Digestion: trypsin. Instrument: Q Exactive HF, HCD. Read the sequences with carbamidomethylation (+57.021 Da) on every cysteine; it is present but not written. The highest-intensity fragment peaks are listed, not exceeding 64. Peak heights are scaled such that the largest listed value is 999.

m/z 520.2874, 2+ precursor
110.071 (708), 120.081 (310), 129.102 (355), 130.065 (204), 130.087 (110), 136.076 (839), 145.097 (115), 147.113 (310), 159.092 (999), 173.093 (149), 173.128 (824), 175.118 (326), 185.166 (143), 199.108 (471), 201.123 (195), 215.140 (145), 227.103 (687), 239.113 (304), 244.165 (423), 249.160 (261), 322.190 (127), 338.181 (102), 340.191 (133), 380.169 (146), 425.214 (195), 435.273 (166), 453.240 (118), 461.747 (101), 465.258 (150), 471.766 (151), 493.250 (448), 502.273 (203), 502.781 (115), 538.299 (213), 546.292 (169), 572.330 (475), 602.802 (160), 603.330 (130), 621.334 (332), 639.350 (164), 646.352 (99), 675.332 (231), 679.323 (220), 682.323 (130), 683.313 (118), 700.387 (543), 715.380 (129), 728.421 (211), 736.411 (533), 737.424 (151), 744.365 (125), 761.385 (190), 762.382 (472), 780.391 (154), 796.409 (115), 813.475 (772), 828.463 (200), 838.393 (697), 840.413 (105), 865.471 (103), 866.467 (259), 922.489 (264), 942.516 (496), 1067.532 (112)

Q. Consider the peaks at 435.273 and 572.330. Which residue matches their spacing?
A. Delta = 137.057; match: histidine (H) (residue mass 137.059).

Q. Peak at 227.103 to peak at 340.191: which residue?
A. gap=113.088; residue=leucine or isoleucine (L/I); residue mass=113.084

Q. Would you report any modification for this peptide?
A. No, nothing to report.

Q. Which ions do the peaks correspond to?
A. immonium H 110.071 | immonium F 120.081 | y1 175.118 | a2 199.108 | b2 227.103 | y2 322.190 | b3 340.191 | y3 435.273 | y7^2 471.766 | y4 572.330 | y5 700.387 | y6 813.475 | b7 865.471 | y7 942.516

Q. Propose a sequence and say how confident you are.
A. PEIQHLFR (prob. 0.99)

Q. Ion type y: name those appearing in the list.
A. y1, y2, y3, y4, y5, y6 and y7.

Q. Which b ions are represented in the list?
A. b2, b3 and b7.